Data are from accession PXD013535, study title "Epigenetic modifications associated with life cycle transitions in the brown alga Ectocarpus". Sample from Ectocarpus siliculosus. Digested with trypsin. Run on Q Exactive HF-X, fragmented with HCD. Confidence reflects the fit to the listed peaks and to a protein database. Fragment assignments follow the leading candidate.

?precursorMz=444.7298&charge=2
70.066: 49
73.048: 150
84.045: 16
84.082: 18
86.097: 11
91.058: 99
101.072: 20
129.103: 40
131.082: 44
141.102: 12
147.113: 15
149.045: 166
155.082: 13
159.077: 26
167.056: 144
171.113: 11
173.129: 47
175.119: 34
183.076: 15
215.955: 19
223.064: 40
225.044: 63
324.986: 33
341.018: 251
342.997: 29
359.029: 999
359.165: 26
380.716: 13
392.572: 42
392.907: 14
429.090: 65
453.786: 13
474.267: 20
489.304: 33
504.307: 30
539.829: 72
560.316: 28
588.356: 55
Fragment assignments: 175.119 = y1+ +R, 560.316 = y5+, 183.076 = b2-H2O+, 84.045 = immonium E-H2O, 101.072 = immonium Q
Putative peptide: EAQSAQVR, probability 90%
Formula: C35H61N13O14 | Calculated monoisotopic mass: 887.4461 Da | Explained intensity: 4% | Backbone bonds with an ion: 2 of 7 | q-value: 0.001 | Protein: Serine type protease, similar to Protease Do-like 1, chloroplast (Esi_0142_0050, D7FK95) | Organism: Ectocarpus siliculosus | Observed mass: 887.445 Da | Stretches of unproven order: E1-Q3, S4-V7